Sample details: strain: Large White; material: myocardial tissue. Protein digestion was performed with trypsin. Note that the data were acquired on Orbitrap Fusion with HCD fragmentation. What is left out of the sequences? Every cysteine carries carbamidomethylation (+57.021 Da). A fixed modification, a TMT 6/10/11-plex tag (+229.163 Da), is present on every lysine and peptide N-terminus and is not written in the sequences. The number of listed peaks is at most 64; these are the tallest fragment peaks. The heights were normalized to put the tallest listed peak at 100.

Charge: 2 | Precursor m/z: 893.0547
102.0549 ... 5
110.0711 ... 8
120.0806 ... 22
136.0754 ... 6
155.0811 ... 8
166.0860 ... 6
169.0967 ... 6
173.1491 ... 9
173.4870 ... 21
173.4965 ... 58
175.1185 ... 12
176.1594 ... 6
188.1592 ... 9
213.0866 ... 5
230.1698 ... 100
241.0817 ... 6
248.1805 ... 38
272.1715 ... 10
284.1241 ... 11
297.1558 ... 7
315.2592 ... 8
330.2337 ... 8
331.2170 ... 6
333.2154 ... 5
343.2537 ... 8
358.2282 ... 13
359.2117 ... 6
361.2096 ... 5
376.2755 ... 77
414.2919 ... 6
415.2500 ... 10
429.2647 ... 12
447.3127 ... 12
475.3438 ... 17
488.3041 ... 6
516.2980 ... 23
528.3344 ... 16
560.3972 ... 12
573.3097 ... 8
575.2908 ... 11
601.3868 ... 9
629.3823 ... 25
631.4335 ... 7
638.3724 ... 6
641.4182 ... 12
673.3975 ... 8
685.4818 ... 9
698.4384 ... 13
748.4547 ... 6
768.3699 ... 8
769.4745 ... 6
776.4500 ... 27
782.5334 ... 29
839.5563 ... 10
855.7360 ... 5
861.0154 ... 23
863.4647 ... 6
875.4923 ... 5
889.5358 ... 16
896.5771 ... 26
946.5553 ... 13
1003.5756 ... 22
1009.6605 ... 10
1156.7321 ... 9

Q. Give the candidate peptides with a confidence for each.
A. QGTIFLGGPPLVK (confident)

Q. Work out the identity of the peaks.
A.
120.0806,Imm-F
230.1698,cleaved tag
330.2337,a1
358.2282,b1
376.2755,y1
415.2500,b2
475.3438,y2
488.3041,a3
516.2980,b3
601.3868,a4
629.3823,b4
685.4818,y4
748.4547,a5
776.4500,b5
782.5334,y5
839.5563,y6
889.5358,b6
896.5771,y7
946.5553,b7
1003.5756,b8
1009.6605,y8
1156.7321,y9

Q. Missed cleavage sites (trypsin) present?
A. None present.

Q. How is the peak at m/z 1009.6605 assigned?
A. mz=1009.6605; ion=y8; description=the last 8 residues (LGGPPLVK), charge 1+

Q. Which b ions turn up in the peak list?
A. b1, b2, b3, b4, b5, b6, b7 and b8.

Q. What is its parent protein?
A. Methylcrotonoyl-CoA carboxylase beta chain, mitochondrial (MCCC2, A0A0B8S051), residues 236 to 248.